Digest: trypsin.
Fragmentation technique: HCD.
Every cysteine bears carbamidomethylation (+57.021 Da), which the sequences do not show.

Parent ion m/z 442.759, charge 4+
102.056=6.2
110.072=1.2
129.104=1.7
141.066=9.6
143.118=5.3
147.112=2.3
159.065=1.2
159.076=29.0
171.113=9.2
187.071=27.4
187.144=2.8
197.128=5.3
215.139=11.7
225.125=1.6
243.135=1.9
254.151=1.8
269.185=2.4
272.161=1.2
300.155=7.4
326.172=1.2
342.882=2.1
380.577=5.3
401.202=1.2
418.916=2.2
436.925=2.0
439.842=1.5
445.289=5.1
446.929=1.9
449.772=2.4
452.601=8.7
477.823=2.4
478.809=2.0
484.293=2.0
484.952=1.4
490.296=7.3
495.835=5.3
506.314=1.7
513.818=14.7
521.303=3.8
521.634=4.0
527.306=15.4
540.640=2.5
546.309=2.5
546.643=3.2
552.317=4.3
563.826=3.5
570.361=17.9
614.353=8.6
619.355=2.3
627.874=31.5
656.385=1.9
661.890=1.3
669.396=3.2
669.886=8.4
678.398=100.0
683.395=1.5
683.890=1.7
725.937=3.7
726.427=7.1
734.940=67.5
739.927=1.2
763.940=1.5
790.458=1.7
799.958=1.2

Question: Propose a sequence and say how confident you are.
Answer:
  LGELTDLHGLRRIFK, probability 0.99

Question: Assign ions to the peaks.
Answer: immonium E 102.056, immonium H 110.072, y1-H2O 129.104, a2 143.118, y1 147.112, int GE-CO 159.076, b2 171.113, int GE 187.071, int LT-CO 187.144, int LT-H2O 197.128, int LT 215.139, int EL-H2O 225.125, int EL 243.135, a3 272.161, b3 300.155, y8^3 342.882, y9^3 380.577, int GELT 401.202, y10^3 418.916, y7^2 445.289, y11^3 452.601, y12^3 490.296, y8^2 513.818, y14^3 552.317, y9^2 570.361, y10-NH3^2 619.355, y10^2 627.874, y11-H2O^2 669.396, y11-NH3^2 669.886, y11^2 678.398, y12-H2O^2 725.937, y12-NH3^2 726.427, y12^2 734.940, y13-H2O^2 790.458

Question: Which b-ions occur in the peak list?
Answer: b2 and b3.

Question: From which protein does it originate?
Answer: Protein unc-13 homolog D (UNC13D, Q70J99), residues 217 to 231.

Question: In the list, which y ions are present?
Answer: y1, y7, y8, y9, y10, y11, y12 and y14.